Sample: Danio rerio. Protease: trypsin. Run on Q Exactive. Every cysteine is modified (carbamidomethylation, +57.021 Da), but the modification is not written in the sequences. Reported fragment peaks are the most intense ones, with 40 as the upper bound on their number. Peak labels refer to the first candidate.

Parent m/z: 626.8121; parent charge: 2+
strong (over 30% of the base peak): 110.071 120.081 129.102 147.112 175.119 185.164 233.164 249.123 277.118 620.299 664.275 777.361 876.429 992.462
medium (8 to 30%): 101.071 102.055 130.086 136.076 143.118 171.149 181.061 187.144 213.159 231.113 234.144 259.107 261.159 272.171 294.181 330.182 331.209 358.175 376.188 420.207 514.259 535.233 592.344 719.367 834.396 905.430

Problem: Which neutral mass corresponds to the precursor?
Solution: 1251.610 Da, calculated as (m/z − 1.00728) × 2.

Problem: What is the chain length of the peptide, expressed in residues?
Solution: 12 residues.

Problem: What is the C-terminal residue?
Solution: Arginine [R].

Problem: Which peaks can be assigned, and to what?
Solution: [(175.119, "y1 +R"), (331.209, "y3 +VG"), (620.299, "y6 +SSD"), (719.367, "y7 +V"), (834.396, "y8 +D"), (905.430, "y9 +A"), (992.462, "y10 +S"), (261.159, "b2 +LF"), (330.182, "b3-H2O"), (233.164, "a2"), (120.081, "immonium F")]

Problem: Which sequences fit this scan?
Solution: LFSADVSSDVGR, almost certain

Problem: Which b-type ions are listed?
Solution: b2.

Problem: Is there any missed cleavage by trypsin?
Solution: There are none.